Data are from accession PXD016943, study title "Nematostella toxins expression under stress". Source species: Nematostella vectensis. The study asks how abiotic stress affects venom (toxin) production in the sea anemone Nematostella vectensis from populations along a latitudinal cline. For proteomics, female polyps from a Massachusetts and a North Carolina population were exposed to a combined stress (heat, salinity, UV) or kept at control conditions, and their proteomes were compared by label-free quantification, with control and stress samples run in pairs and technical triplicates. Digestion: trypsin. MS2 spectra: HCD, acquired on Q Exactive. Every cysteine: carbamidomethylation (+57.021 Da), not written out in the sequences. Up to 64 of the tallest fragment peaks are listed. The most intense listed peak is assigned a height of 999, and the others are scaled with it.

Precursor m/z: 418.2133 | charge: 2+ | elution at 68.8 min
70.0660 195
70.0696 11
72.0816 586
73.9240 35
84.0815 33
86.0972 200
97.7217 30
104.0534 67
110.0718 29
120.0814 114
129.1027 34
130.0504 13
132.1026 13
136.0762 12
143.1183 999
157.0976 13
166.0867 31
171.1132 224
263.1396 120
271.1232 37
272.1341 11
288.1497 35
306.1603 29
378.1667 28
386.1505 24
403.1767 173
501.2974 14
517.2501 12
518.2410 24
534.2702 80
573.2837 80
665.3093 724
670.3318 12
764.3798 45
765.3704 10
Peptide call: AVMRDPF
Match confidence: confident
Molecular formula: C37H58N10O10S
Mass error: +7.5 ppm
Intensity explained: 86%
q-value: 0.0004
Termini: one end was not made by the enzyme
Order taken from the database: none
Peak identities:
70.0660 195 imm P
70.0696 11 none
72.0816 586 imm V
73.9240 35 none
84.0815 33 none
86.0972 200 none
97.7217 30 none
104.0534 67 imm M
110.0718 29 none
120.0814 114 imm F
129.1027 34 none
130.0504 13 none
132.1026 13 none
136.0762 12 none
143.1183 999 a2
157.0976 13 none
166.0867 31 y1
171.1132 224 b2
263.1396 120 y2
271.1232 37 none
272.1341 11 int(RD)
288.1497 35 int(MR)
306.1603 29 none
378.1667 28 y3
386.1505 24 none
403.1767 173 int(MRD)
501.2974 14 none
517.2501 12 none
518.2410 24 none
534.2702 80 y4
573.2837 80 b5
665.3093 724 y5
670.3318 12 b6
764.3798 45 y6
765.3704 10 none